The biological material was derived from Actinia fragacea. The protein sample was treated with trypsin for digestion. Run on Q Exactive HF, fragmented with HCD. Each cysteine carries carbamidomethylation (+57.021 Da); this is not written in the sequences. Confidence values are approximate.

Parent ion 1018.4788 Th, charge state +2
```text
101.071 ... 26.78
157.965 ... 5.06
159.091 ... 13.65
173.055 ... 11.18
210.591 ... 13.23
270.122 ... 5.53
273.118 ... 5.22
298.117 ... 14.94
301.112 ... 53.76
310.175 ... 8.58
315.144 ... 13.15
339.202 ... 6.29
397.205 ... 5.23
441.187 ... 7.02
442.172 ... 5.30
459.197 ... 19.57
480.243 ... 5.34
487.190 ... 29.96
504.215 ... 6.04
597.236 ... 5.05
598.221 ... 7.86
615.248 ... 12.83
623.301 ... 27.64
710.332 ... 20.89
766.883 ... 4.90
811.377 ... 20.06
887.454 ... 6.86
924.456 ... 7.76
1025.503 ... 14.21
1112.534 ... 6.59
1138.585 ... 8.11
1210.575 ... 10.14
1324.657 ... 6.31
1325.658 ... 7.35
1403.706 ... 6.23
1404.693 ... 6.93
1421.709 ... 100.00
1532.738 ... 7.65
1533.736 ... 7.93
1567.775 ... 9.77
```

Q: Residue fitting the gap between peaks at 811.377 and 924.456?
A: The residue mass of leucine or isoleucine (L/I) is 113.084, which matches the gap of 113.079.

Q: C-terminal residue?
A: Lysine, symbol K.

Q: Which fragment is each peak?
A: 310.175 y2+ | 623.301 y5+ | 710.332 y6+ | 811.377 y7+ | 924.456 y8+ | 1025.503 y9+ | 1138.585 y10+ | 1324.657 y12+ | 1421.709 y13+ | 173.055 b2+ | 301.112 b3+ | 487.190 b4+ | 615.248 b5+ | 1403.706 y13-H2O+ | 1404.693 y13-NH3+ | 1532.738 y14-NH3+ | 597.236 b5-H2O+ | 598.221 b5-NH3+ | 273.118 a3+ | 459.197 a4+ | 315.144 internal QW | 397.205 internal PGEL | 101.071 Q immonium | 159.091 W immonium | 1325.658 y12+ iso1 | 1533.736 y14-NH3+ iso1

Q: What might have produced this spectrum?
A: GDQWQPGELTITSPTDYK
ID confidence: near certain, 99%

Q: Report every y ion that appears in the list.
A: y2, y5, y6, y7, y8, y9, y10, y12 and y13.

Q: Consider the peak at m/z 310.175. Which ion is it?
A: At m/z 310.175: y2+, corresponding to the last 2 residues (YK), charge 1+.